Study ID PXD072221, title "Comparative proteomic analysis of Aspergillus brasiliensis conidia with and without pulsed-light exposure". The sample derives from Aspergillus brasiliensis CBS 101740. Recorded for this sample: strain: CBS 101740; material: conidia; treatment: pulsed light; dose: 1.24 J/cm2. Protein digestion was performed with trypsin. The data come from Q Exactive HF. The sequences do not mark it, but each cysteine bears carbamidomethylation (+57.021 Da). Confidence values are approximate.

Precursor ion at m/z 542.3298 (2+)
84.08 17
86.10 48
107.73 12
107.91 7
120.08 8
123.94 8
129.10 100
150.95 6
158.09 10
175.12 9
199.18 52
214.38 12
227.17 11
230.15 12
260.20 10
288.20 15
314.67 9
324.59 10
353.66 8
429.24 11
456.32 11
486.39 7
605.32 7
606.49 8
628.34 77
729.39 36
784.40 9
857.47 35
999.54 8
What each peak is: {"175.12": "y1", "288.20": "y2", "628.34": "y6", "314.67": "y6 2+", "729.39": "y7", "857.47": "y8", "429.24": "y8 2+", "227.17": "b2", "456.32": "b4", "158.09": "y1-NH3", "199.18": "a2", "230.15": "internal KT", "84.08": "immonium K-NH3", "86.10": "immonium L/I"}
Interpretation: IIKTPGGELR
Certainty: confident, 99%
Mods: none
Formula: C48H86N14O14
Theoretical neutral mass: 1082.6448 Da
Matched intensity: 62%
Backbone bonds with an ion: 5 of 9
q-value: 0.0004
Observed mass: 1082.645 Da
Residues the ladder does not order: P5-E8